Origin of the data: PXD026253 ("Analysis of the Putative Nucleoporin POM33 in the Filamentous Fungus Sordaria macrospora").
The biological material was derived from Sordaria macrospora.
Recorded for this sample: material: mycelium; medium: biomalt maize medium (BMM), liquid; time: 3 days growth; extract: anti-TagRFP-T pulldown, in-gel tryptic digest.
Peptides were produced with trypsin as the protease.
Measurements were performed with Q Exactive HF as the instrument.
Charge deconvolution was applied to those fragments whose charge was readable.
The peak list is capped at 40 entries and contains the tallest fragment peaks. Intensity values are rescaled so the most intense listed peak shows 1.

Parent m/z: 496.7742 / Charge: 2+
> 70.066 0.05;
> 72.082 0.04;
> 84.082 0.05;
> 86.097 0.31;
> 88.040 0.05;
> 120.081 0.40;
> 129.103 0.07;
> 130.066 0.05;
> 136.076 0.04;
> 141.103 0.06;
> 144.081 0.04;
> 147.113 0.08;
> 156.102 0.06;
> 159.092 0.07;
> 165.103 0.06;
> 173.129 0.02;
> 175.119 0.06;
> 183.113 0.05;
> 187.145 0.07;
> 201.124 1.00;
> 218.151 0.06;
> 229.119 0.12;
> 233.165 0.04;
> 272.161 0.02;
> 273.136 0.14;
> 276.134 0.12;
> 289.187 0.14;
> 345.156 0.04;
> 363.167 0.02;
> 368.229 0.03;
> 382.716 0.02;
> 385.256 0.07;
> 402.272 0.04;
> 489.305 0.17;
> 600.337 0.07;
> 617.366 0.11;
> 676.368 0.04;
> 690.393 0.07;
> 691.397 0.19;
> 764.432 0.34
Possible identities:
  DIFQSIAAK | confident, 99%
Backbone bonds with an ion: 7 of 8; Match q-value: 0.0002; Protein's organism: Sordaria macrospora
Annotated peaks:
201.124  a2
120.081  imm F
764.432  y7
86.097  imm L/I
489.305  y5
289.187  y3
229.119  b2
276.134  int FQ
617.366  y6
147.113  y1
129.103  y1-H2O
600.337  y6-NH3
218.151  y2
88.040  a1
84.082  imm K-NH3
345.156  int FQS-H2O
402.272  y4
363.167  int FQS
382.716  y7^2
272.161  y3-NH3